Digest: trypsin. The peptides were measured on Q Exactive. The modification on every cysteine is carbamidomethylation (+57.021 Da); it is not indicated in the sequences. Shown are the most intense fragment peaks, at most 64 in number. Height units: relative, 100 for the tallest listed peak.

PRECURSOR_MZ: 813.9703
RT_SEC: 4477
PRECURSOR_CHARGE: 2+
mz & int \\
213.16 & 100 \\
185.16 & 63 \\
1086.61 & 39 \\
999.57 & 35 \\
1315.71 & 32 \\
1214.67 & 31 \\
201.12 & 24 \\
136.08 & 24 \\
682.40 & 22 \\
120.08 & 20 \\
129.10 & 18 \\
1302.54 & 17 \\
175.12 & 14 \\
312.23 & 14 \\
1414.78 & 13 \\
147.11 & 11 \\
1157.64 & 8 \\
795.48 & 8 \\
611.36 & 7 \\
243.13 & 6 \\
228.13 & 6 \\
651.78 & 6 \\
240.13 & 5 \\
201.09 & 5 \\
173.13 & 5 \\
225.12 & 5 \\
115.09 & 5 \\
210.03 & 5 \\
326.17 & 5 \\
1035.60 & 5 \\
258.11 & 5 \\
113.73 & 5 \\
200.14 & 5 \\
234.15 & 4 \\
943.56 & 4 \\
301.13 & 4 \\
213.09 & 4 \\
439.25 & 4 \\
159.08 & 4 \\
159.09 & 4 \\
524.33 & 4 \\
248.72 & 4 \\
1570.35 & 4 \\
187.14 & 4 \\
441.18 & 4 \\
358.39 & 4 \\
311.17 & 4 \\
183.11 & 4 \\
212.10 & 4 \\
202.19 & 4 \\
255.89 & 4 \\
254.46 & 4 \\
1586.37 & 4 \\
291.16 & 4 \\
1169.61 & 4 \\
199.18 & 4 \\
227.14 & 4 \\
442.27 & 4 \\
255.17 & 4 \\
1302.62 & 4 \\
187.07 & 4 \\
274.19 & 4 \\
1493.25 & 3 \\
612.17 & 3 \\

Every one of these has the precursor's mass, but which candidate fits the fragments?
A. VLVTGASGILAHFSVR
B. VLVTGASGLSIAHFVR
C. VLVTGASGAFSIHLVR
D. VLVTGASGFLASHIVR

D.

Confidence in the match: 99%
Annotated peaks:
| m/z | ion |
|---|---|
| 120.08 | imm(F) |
| 159.08 | int TG |
| 173.13 | int VT-CO |
| 175.12 | y1 |
| 183.11 | int VT-H2O |
| 185.16 | a2 |
| 201.12 | int VT |
| 213.16 | b2 |
| 274.19 | y2 |
| 312.23 | b3 |
| 524.33 | y4 |
| 611.36 | y5 |
| 682.40 | y6 |
| 795.48 | y7 |
| 999.57 | y9 |
| 1086.61 | y10 |
| 1157.64 | y11 |
| 1214.67 | y12 |
| 1315.71 | y13 |
| 1414.78 | y14 |